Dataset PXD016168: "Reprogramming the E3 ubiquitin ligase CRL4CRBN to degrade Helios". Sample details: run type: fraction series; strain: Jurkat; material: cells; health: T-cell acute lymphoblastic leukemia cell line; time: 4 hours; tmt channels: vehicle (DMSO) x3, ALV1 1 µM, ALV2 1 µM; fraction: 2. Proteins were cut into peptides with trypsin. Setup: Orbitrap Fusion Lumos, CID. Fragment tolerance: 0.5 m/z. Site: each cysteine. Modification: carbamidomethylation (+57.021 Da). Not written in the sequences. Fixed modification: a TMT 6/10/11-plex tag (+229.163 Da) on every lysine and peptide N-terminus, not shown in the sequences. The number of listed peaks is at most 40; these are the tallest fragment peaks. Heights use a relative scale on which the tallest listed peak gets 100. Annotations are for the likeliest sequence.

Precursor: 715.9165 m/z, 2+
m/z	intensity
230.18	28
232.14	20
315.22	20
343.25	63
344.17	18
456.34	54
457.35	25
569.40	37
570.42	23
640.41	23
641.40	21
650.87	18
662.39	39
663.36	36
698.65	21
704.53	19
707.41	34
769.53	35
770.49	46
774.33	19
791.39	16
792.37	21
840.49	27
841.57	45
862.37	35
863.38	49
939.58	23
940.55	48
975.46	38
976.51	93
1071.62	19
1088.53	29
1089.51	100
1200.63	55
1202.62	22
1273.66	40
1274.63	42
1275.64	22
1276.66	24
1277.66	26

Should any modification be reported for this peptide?
Negative.

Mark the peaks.
| m/z | ion |
|---|---|
| 232.14 | y2 +GR |
| 662.39 | y6 |
| 791.39 | y7 +E |
| 862.37 | y8 +A |
| 975.46 | y9 +L |
| 1088.53 | y10 +I |
| 343.25 | b1 +L |
| 456.34 | b2 +I |
| 569.40 | b3 +L |
| 640.41 | b4 +A |
| 769.53 | b5 +E |
| 840.49 | b6 +A |
| 939.58 | b7 +V |
| 774.33 | y7-NH3 |
| 1071.62 | y10-NH3 |
| 315.22 | a1 |

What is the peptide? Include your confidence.
LILAEAVMEGR (very high, 99%)

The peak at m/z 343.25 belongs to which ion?
m/z 343.25, ion b1, the first residue (L), charge 1+.

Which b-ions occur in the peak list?
b1, b2, b3, b4, b5, b6 and b7.

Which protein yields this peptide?
CDK5 regulatory subunit-associated protein 2 (CDK5RAP2, Q96SN8), residues 989 to 999.

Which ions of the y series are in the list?
y2, y6, y7, y8, y9 and y10.